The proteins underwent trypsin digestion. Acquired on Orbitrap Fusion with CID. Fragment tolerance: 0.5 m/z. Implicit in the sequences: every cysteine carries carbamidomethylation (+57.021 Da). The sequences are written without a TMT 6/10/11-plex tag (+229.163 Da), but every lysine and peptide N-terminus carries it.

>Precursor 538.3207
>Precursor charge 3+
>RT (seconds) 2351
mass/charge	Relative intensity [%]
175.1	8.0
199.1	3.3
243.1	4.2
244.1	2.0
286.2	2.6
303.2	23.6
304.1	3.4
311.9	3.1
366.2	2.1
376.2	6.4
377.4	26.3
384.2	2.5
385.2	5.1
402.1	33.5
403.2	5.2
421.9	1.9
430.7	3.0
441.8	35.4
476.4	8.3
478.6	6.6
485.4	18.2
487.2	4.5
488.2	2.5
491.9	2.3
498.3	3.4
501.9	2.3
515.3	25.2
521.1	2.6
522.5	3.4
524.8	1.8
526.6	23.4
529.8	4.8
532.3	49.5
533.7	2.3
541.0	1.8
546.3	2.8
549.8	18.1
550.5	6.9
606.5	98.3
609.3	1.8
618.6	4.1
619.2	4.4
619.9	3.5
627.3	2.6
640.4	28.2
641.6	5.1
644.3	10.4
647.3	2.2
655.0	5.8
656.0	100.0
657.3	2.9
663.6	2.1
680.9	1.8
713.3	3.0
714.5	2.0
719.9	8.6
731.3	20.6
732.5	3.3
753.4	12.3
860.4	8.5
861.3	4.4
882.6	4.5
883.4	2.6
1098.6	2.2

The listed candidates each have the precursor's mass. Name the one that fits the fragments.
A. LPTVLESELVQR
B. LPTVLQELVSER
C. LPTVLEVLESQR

Option A: LPTVLESELVQR. Series b and y, matched ions: 15 for A, 10 for B and 11 for C.

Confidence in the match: almost certain
Ion assignments:
| m/z | ion |
|---|---|
| 656.0 | b10^2 |
| 606.5 | b9^2 |
| 532.3 | p-18^3 |
| 441.8 | b6^2 |
| 402.1 | y3 |
| 640.4 | b4 |
| 377.4 | b5^2 |
| 515.3 | y4 |
| 303.2 | y2 |
| 731.3 | y6 |
| 485.4 | b7^2 |
| 549.8 | b8^2 |
| 753.4 | b5 |
| 644.3 | y5 |
| 719.9 | b11^2 |
| 860.4 | y7 |
| 476.4 | b7-18^2 |
| 175.1 | y1 |
| 403.2 | y3 M+1 |
| 385.2 | y3-17 |
| 641.6 | b4 M+1 |
| 487.2 | y8^2 |
| 882.6 | b6 |
| 861.3 | y7 M+1 |
| 498.3 | y4-17 |
| 732.5 | y6 M+1 |
| 430.7 | y7^2 |
| 713.3 | y6-18 |
| 286.2 | y2-17 |
| 883.4 | b6 M+1 |
| 384.2 | y3-18 |
| 1098.6 | b8 |
| 366.2 | y6^2 |